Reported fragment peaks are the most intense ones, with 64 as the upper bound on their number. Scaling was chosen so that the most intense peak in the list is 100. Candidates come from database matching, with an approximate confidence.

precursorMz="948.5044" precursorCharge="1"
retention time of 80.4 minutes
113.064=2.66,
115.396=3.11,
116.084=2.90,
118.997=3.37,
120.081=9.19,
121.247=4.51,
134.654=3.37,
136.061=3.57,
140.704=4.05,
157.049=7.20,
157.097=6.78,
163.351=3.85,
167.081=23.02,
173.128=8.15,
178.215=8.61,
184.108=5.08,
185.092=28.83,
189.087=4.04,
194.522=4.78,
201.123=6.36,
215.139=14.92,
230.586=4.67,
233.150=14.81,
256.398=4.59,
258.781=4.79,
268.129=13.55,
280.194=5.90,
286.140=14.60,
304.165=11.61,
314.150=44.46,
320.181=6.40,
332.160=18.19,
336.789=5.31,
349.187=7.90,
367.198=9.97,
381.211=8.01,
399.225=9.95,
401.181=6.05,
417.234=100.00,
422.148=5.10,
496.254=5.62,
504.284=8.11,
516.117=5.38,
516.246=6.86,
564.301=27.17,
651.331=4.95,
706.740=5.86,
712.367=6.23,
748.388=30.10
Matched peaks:
120.081 imm(F)
157.097 internal PS-CO
167.081 internal PS-H2O
173.128 a2
185.092 internal PS
189.087 internal ST
201.123 b2
215.139 y2-H2O
233.150 y2
268.129 internal PST-H2O
286.140 internal PST
314.150 internal PSF-H2O
320.181 y3
332.160 internal PSF
367.198 b4-H2O
399.225 y4-H2O
417.234 y4
516.246 internal PSFPS
564.301 y5
651.331 y6
748.388 y7
Candidate sequences:
1) SLPSFPSTL (0.99)
Modified residues: none | Calculated monoisotopic mass: 947.4964 Da | Bond coverage: 6 of 8 | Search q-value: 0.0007 | Source protein: ARF GTPase-activating protein GIT2 (GIT2, Q14161) | Residues: 559-567 | Observed mass: 947.497 Da

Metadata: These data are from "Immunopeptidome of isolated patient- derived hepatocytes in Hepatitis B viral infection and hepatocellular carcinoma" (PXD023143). Sample organism: Homo sapiens. Sample details: extract: HLA-I bound peptides (immunoprecipitation). Digestion enzyme: none used. Mass spectrometer: Orbitrap Fusion Lumos. Fragmentation method: HCD.